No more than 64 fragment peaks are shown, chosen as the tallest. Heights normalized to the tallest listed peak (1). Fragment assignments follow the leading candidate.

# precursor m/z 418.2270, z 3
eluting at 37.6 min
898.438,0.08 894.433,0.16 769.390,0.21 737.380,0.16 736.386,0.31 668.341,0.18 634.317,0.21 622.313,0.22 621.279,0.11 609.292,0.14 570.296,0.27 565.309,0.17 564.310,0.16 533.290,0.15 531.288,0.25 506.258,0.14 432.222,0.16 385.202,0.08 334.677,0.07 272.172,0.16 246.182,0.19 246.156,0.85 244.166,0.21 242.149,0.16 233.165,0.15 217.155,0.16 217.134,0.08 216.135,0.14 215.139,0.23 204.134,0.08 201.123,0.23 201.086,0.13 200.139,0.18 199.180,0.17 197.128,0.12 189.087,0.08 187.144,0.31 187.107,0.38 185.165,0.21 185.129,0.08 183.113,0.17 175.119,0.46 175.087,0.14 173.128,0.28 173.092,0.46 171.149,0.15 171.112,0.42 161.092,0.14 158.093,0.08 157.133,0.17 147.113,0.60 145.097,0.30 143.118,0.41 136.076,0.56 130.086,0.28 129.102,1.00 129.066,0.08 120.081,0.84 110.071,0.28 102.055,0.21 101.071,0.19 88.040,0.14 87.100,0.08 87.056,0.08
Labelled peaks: 175.12 = y1, 246.16 = y2, 432.22 = y4, 531.29 = y5, 668.34 = y6, 334.68 = y6^2+, 769.39 = y7, 385.20 = y7^2+, 898.44 = y8, 506.26 = y9^2+, 570.30 = y11^2+, 171.11 = b2, 242.15 = b3, 158.09 = y1-17, 143.12 = a2, 88.04 = Imm-D, 102.06 = Imm-E, 110.07 = Imm-H
Match: LGAIETHVADAR
Reliability: secure, 99%
Alternative assignments: none close
Chemical formula: C53H89N17O18 | Explained intensity: 30% | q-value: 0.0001 | Stretches of unproven order: A9-D10

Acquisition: Protein digestion was performed with trypsin.